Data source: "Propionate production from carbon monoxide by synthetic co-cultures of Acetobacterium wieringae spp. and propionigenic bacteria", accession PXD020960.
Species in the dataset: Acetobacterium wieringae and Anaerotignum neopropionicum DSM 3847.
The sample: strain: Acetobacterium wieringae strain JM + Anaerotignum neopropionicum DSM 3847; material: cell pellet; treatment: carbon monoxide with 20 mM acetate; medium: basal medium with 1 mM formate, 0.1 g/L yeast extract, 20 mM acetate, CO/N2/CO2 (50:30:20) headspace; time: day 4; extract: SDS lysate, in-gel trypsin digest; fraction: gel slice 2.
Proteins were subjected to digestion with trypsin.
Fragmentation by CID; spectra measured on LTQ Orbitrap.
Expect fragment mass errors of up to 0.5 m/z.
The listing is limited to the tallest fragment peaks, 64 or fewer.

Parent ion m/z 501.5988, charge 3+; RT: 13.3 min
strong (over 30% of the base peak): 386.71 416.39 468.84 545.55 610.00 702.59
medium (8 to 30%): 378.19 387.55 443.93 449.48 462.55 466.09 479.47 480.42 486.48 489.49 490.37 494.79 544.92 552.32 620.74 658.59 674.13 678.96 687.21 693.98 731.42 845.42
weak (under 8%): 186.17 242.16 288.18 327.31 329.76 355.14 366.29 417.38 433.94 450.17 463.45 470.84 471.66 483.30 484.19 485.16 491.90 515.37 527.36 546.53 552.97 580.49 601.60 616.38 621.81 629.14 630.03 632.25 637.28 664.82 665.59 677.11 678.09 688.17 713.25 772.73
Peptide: VGKDDTDNLEIRK
Reliability: 0.99
Calculated mass: 1501.7736 Da | Backbone bonds with an ion: 11 of 12 | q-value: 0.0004 | From protein: Serine--tRNA ligase (serS, A0A1F2PEJ6) | Organism: Acetobacterium wieringae
Ion assignments: b7^2+ 366.29; y6^2+ 386.71; y3 416.39; y3 13C 417.38; y12^3+ 468.84; y8^2+ 494.79; b5 515.37; y4 545.55; y4 13C 546.53; y9^2+ 552.32; y10^2+ 610.00; b6 616.38; y5 658.59; y11^2+ 674.13; b12^2+ 678.96; y12^2+ 702.59; b7 731.42; b8 845.42